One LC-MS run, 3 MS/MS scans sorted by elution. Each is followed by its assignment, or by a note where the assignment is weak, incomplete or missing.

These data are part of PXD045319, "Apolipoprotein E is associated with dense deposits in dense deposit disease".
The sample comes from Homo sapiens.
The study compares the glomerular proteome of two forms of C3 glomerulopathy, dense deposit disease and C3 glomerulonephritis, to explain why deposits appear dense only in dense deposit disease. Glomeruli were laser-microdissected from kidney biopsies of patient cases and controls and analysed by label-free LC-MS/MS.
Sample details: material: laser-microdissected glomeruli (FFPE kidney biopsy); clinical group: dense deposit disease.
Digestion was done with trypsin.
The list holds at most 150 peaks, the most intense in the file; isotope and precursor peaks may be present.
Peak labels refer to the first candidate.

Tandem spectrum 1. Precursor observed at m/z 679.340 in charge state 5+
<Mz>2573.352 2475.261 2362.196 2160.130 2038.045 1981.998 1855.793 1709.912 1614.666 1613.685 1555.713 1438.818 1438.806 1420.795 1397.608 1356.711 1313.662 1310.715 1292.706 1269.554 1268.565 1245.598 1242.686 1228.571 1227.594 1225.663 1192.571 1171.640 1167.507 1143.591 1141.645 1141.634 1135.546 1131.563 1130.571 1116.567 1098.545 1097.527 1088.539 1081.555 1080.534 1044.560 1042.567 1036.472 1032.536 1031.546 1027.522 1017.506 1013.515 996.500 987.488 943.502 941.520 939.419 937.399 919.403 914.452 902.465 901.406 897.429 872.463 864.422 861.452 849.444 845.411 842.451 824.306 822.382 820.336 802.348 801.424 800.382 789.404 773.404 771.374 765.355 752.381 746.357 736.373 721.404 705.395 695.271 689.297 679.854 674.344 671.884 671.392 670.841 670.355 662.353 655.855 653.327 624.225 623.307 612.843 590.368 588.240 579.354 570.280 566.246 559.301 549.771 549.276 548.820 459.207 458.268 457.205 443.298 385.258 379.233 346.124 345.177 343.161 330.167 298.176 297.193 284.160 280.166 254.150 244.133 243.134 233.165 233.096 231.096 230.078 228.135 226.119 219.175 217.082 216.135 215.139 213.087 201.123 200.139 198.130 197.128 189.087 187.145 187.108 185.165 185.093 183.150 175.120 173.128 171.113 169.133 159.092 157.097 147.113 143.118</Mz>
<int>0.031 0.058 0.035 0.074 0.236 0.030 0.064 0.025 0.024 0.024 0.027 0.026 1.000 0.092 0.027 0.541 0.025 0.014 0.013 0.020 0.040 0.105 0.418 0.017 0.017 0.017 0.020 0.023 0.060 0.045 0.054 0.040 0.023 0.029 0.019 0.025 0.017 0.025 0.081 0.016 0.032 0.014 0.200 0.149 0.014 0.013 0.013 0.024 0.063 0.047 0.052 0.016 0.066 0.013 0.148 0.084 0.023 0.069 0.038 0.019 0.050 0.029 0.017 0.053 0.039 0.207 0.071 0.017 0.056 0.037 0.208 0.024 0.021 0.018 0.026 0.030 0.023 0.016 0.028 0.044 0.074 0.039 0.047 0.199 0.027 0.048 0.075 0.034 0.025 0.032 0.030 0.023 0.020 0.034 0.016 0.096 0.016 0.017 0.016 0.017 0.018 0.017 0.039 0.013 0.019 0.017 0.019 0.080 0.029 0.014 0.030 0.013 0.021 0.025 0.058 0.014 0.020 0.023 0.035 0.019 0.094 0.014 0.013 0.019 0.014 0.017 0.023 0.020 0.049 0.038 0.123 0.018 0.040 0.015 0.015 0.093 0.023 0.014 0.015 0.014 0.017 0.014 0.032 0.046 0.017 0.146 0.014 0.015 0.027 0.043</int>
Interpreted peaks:
mz,ion
147.113,y1 +K
443.298,y4 +PGK[+14.0157]
590.368,y5 +F
705.395,y6 +D
842.451,y7 +H
941.520,y8 +V
1042.567,y9 +T
1141.634,y10 +V
1242.686,y11 +T
1438.806,y13 +PV
1709.912,y16 +GDV
1116.567,y21++
2573.352,y24 +VLE
243.134,b2 +LE
330.167,b3 +S
459.207,b4 +E
689.297,b6 +ET
820.336,b7 +M
919.403,b8 +V
1555.713,b14
1855.793,b17 +QGD
1225.663,y11-NH3
612.843,y11-H2O++
1420.795,y13-H2O
901.406,b8-H2O
215.139,a2
1131.563,parent+++
169.133,internal-VP-CO
173.128,internal-VT-CO
189.087,internal-ES-CO
197.128,internal-VP
200.139,internal-GK[+14.0157]
201.123,internal-VT
213.087,internal-ET-H2O
217.082,internal-ES
231.096,internal-ET
233.096,internal-TM
280.166,internal-PVT-H2O
297.193,internal-PGK[+14.0157]
298.176,internal-PVT
346.124,internal-ESE
198.130,internal-VP isotope
Suggested sequence: LESEETMVLEAHDAQGDVPVTVTVHDFPGK[+14.0157]K (75%); LESEETMVLEAHDAQGDVPVTVTVHDFPGKK[+14.0157] (10%); another sequence or form (15%)
Neutral mass: 3391.664 Da

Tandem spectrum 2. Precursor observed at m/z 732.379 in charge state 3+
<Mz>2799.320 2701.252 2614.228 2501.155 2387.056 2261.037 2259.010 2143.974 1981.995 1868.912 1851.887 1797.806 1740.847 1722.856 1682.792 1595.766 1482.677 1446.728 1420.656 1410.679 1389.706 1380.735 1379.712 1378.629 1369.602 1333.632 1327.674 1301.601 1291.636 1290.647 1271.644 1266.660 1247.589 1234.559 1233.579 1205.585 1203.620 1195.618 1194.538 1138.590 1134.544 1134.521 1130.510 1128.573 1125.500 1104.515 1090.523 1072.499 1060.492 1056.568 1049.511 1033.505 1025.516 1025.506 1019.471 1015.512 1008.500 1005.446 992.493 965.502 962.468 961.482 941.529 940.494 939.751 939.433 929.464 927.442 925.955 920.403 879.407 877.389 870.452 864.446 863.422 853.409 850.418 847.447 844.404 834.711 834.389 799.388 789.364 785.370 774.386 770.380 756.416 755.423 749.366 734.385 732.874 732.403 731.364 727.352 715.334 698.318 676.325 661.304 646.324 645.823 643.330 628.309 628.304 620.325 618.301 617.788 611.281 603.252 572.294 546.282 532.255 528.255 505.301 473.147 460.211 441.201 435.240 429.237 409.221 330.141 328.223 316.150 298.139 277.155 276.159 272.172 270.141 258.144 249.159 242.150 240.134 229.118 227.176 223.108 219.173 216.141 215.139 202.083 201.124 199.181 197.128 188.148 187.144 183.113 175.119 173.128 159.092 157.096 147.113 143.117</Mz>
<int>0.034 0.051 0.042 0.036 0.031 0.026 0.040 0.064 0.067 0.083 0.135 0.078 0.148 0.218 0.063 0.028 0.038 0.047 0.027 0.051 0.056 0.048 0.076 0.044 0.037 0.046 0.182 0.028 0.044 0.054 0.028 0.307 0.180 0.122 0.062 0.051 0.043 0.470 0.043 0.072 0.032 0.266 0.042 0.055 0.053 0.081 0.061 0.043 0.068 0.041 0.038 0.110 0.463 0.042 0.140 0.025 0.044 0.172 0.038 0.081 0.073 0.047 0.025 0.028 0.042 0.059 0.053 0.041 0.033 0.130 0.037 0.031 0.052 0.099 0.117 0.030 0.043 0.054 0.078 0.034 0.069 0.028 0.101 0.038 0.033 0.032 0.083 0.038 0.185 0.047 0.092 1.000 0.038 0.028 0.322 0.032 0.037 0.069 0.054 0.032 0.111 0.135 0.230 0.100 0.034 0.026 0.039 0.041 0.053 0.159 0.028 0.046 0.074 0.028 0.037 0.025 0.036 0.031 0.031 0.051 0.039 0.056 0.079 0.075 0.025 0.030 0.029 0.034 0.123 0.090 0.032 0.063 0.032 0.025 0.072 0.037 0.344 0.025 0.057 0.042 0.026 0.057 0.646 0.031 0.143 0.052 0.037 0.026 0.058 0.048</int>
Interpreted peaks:
mz,ion
175.119,y1 +R
272.172,y2 +P
572.294,y4 +HY
643.330,y5 +A
756.416,y6 +I
1327.674,y12
277.155,b2 +IY
249.159,a2
Suggested sequence: IYNSIYIGSQDALIAHYPR picked at isotope +1 (50%); IYN[+0.9840]SIYIGSQDALIAHYPR (10%); another sequence or form (40%)
Neutral mass: 2194.115 Da (M+1 peak)

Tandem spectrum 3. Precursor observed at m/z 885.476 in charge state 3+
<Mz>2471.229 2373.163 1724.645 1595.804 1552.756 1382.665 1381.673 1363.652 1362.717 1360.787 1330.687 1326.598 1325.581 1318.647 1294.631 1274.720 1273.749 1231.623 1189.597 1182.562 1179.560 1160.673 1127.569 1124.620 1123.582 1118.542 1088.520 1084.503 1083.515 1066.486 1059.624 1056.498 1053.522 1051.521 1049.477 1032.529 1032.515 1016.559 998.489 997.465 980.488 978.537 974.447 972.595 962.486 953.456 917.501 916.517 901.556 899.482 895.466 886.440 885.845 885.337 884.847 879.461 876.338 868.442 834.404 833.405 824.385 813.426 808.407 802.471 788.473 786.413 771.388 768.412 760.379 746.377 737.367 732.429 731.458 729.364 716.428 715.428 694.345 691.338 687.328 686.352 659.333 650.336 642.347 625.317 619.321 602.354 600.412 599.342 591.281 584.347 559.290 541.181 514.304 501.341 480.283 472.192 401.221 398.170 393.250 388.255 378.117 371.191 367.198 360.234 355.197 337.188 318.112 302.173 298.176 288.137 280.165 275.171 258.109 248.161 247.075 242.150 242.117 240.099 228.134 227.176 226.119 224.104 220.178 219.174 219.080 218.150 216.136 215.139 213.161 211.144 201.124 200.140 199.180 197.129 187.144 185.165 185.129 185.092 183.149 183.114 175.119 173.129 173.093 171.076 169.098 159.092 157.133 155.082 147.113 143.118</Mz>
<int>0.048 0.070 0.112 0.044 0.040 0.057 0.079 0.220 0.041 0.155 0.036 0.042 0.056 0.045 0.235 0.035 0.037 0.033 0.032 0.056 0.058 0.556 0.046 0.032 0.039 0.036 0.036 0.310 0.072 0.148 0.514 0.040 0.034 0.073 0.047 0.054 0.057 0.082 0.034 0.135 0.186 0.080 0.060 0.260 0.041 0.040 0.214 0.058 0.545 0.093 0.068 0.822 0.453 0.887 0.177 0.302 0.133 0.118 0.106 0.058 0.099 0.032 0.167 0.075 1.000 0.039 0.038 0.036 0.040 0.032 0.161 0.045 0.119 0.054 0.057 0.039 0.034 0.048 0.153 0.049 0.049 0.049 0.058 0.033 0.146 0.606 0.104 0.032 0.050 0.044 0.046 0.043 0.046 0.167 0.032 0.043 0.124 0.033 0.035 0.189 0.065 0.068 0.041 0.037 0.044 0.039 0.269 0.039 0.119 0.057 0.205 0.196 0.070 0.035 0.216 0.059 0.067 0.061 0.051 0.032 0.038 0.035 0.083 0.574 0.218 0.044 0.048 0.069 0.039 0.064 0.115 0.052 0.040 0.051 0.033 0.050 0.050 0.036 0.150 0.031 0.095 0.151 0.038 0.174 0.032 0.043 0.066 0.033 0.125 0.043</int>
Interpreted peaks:
mz,ion
147.113,y1 +K
218.150,y2 +A
275.171,y3 +G
388.255,y4 +L
501.341,y5 +L
600.412,y6 +V
731.458,y7 +M
788.473,y8 +G
901.556,y9 +L
972.595,y10 +A
1059.624,y11 +S
1160.673,y12 +T
1273.749,y13 +I
1360.787,y14 +S
216.136,b2 +SK
173.093,b3++ +E
687.328,b6 +N[+0.9840]NI
834.404,b7 +F
997.465,b8 +Y
1084.503,b9 +S
591.281,b10++ +P
1294.631,b11 +I
1381.673,b12 +S
691.338,b12++
1595.804,b14 +IT
962.486,b18++
200.140,y2-H2O
201.124,y2-NH3
1066.486,b9-H2O
1363.652,b12-H2O
833.405,b15-NH3++
868.442,b16-H2O++
659.333,a6
1056.498,a9
879.461,parent-H2O+++
157.133,internal-AL-CO
183.149,internal-PI-CO
185.092,internal-SP
185.129,internal-AL
185.165,internal-VL-CO
187.144,internal-IT-CO
197.129,internal-IT-H2O
199.180,internal-LL-CO
211.144,internal-PI
213.161,internal-VL
215.139,internal-IT
227.176,internal-LL
228.134,internal-NI
242.150,internal-ALG
280.165,internal-SPI-H2O
288.137,internal-GMV
298.176,internal-SPI
302.173,internal-SIT
398.170,internal-FYS
401.221,internal-LGMV
599.342,internal-PISITS
1382.665,b12 isotope
Suggested sequence: SKEN[+0.9840]NIFYSPISITSALGMVLLGAK (50%); SKENN[+0.9840]IFYSPISITSALGMVLLGAK (50%)
Neutral mass: 2653.406 Da